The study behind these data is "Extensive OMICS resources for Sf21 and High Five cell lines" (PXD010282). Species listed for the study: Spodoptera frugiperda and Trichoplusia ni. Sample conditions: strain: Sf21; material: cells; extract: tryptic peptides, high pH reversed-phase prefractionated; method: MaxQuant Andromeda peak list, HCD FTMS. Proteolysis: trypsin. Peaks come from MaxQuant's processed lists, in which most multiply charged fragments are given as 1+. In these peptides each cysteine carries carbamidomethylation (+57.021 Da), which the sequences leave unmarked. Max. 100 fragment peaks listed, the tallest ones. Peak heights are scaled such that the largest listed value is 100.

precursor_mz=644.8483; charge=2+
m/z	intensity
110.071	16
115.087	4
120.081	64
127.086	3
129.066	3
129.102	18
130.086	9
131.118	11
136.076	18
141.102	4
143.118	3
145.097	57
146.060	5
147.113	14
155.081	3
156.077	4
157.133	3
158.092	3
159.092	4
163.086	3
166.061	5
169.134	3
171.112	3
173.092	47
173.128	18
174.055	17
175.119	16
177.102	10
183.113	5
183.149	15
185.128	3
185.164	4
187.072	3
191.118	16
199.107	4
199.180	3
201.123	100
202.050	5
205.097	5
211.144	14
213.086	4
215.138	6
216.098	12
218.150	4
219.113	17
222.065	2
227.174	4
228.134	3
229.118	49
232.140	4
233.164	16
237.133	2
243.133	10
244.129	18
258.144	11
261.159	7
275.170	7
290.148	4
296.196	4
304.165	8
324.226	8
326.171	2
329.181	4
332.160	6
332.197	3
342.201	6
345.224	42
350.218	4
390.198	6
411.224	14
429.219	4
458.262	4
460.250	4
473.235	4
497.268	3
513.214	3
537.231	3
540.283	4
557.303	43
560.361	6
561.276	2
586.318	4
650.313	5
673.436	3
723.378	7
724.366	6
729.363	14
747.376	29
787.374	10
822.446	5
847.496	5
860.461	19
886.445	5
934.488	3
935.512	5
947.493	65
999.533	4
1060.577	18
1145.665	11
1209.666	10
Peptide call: DIISIW(+3.99)PDLGR (confidence 0.90)
PTMs: oxidation to kynurenine on W6
Share of listed intensity explained: 38%
Bond coverage: 9 of 10
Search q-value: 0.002
Neutral mass: 1287.682 Da
Stretches of unproven order: D1-I2
Annotation: [(158.09, "y1-17"), (159.09, "W immonium"), (175.12, "y1"), (201.12, "a2"), (229.12, "b2"), (232.14, "y2"), (326.17, "int(PDL)"), (342.20, "b3"), (345.22, "y3"), (411.22, "b4-18"), (460.25, "y4"), (557.30, "y5"), (729.36, "y6-18"), (747.38, "y6"), (860.46, "y7"), (947.49, "y8"), (1060.58, "y9")]